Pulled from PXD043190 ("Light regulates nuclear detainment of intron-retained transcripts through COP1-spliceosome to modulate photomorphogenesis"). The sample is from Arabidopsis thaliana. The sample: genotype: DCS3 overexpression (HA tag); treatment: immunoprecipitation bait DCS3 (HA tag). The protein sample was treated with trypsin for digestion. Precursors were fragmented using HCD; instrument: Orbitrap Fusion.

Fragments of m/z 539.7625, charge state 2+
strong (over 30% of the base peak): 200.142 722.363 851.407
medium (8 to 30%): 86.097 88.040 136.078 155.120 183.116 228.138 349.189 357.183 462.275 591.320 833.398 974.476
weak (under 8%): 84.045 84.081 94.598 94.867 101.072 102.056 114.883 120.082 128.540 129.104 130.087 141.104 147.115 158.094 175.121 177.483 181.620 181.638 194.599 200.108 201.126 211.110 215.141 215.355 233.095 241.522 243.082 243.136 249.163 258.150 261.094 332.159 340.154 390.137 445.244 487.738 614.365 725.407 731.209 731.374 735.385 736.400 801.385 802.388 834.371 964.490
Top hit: NIEMEISSR (almost certain)
Theoretical neutral mass: 1077.5125 Da; Protein: UPF0496 protein At3g28290 (At3g28290, P0DI78); Protein positions: 204-212; Precursor neutral mass: 1077.510 Da
Marked peaks: 84.045: immonium E-H2O | 86.097: immonium L/I | 102.056: immonium E | 158.094: y1-NH3 | 175.121: y1 | 183.116: int. IS-H2O | 200.142: a2 | 201.126: int. IS | 211.110: b2-NH3 | 215.141: int. IE-CO | 228.138: b2 | 243.082: int. EM-H2O | 243.136: int. IE | 261.094: int. EM | 332.159: y3-NH3 | 340.154: b3-NH3 | 349.189: y3 | 357.183: b3 | 390.137: int. EME | 445.244: y4-NH3 | 462.275: y4 | 591.320: y5 | 722.363: y6 | 833.398: y7-H2O | 851.407: y7 | 964.490: y8